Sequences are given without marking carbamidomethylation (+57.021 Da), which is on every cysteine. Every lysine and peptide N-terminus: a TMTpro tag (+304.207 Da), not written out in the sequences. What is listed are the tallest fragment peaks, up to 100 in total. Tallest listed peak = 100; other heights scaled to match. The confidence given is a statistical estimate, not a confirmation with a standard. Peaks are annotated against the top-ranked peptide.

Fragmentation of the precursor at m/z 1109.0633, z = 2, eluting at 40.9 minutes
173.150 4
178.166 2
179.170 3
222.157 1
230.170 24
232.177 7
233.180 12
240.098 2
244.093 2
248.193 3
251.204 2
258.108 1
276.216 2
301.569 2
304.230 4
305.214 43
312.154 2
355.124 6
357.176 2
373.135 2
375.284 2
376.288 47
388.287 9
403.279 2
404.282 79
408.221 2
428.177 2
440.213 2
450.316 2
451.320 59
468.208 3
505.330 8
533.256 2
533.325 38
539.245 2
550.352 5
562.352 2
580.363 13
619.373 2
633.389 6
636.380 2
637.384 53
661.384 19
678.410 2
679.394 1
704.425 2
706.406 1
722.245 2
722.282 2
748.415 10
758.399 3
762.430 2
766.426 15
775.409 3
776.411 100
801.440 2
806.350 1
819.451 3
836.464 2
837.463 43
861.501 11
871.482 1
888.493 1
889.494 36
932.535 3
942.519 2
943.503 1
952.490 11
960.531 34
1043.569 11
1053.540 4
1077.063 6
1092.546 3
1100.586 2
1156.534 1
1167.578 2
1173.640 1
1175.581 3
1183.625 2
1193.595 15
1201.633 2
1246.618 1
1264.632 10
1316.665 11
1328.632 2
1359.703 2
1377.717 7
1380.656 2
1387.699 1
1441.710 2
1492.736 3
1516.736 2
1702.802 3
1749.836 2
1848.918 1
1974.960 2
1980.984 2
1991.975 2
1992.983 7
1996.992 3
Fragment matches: {"y1": 451.320, "y2": 580.363, "y3": 637.384, "y4": 766.426, "y5": 837.463, "y6": 952.490, "y7": 1053.540, "y10": 1328.632, "y11": 1441.710, "b1": 404.282, "b2": 533.325, "b3": 661.384, "b4": 776.411, "b5": 889.494, "b6": 960.531, "b10": 1380.656, "y2-H2O": 562.352, "y3-H2O": 619.373, "y4-H2O": 748.415, "y5-H2O": 819.451, "y8-H2O": 1092.546, "y9-CH4SO": 1193.595, "y10-CH4SO": 1264.632, "y11-CH4SO": 1377.717, "y12-CH4SO": 1492.736, "y14-CH4SO": 1749.836, "b4-H2O": 758.399, "b5-H2O": 871.482, "b6-H2O": 942.519, "b6-NH3": 943.503, "b7-CH4SO": 1043.569, "b8-CH4SO": 1100.586, "b9-CH4SO": 1201.633, "b10-CH4SO": 1316.665, "b11-CH4SO": 1387.699, "b12-CH4SO": 1516.736, "b14-CH4SO": 1702.802, "a1": 376.288, "a2": 505.330, "a3": 633.389, "a5": 861.501, "a6": 932.535, "p-CH4SO(2+)": 1077.063, "internal EQ-H2O": 240.098, "internal QD": 244.093, "internal EQ": 258.108, "internal EQD-H2O": 355.124, "internal QDL": 357.176, "internal EQD": 373.135, "whole tag": 305.214}
Possible identities:
* VEQDLAM[Oxidation]GTDAEGEK (prob. 99%)
PTMs: oxidation on M7
Molecular formula: C80[13C]14H155N19[15N]4O35S
Precursor mass error: -0.3 ppm
Bond coverage: 13 of 14
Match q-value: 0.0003
Source protein: Syntaxin-binding protein 1 (Stxbp1, P61765)
Position in protein: 368-382
Species: Rattus norvegicus
Measured neutral mass: 2216.112 Da

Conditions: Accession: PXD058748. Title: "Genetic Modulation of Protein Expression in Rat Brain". Taxon: Rattus norvegicus. Protease: trypsin. Instrument used: Orbitrap Fusion. Fragmentation used: HCD.